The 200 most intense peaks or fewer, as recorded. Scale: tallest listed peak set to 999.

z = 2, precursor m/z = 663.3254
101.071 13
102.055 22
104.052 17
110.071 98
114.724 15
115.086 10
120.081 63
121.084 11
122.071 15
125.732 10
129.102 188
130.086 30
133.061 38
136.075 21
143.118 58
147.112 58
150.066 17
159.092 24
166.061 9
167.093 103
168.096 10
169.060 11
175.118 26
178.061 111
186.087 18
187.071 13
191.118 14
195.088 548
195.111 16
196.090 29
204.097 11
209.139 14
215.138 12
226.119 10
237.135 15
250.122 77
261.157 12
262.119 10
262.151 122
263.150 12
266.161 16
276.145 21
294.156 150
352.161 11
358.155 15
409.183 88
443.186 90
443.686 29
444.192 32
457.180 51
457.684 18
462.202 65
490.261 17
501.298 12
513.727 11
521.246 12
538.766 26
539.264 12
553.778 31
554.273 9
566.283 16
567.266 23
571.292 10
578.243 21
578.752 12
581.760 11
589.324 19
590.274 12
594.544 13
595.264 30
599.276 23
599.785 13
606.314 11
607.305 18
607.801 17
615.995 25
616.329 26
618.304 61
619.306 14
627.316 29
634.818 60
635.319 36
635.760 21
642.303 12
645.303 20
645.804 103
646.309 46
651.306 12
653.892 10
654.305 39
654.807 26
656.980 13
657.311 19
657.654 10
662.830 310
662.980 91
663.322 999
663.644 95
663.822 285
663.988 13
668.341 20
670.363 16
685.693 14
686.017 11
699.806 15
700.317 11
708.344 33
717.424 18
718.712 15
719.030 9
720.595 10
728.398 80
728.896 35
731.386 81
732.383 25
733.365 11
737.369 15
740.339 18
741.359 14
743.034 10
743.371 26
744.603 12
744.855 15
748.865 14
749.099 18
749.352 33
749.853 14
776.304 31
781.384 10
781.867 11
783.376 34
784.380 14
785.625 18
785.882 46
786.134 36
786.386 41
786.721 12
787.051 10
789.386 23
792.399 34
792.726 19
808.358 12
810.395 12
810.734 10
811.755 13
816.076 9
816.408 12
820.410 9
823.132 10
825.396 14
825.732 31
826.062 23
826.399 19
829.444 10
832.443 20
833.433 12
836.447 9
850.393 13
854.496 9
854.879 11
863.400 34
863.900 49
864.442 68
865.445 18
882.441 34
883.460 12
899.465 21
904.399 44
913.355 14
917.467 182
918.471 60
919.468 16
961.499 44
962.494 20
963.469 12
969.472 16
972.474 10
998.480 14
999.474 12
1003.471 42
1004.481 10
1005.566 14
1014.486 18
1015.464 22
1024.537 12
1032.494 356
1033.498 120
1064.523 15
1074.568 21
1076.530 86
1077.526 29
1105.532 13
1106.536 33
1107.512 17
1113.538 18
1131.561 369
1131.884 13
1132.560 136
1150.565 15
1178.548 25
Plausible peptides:
- GHVDWLRPDCK (99%)
Modifications: none | Molecular formula: C58H88N18O16S | Theoretical neutral mass: 1324.6346 Da | Mass error: +1.2 ppm | Intensity explained: 57% | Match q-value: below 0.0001 | Protein: S-adenosylmethionine synthase (metK, B2UR09) | Position in protein: 166-176 | Taxon: Akkermansia muciniphila | Order taken from the database: none
Matched peaks:
immonium H 110.07
y1-H2O 129.10
y1-NH3 130.09
y1 147.11
immonium W 159.09
a2 167.09
a2 M+1 168.10
b2 195.09
b2 M+1 196.09
internal-HV-CO 209.14
internal-HV 237.14
y2 250.12
a3 266.16
b3-H2O 276.15
b3 294.16
internal-HVD 352.16
b4 409.18
y4-H2O 444.19
y4 462.20
b9²⁺ 538.77
b9²⁺ M+1 539.26
y9²⁺ 566.28
a5 567.27
b10-NH3²⁺ 581.76
b10²⁺ 590.27
b5 595.26
y5 618.30
y5 M+1 619.31
y10²⁺ 634.82
y10²⁺ M+1 635.32
prec²⁺ 663.32
prec²⁺ M+1 663.82
b6 708.34
y6 731.39
y6 M+1 732.38
a7 836.45
b7 864.44
b7 M+1 865.45
y7-H2O 899.47
y7 917.47
y7 M+1 918.47
y7 M+2 919.47
b8 961.50
y8-H2O 1014.49
y8-NH3 1015.46
y8 1032.49
y8 M+1 1033.50
b9 1076.53
b9 M+1 1077.53
y9 1131.56
y9 M+1 1132.56

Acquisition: Sampled organism(s): Akkermansia muciniphila ATCC BAA-835. Peptides were generated by digestion with trypsin. Fragmentation was carried out by HCD, with Orbitrap Exploris 480 as the instrument.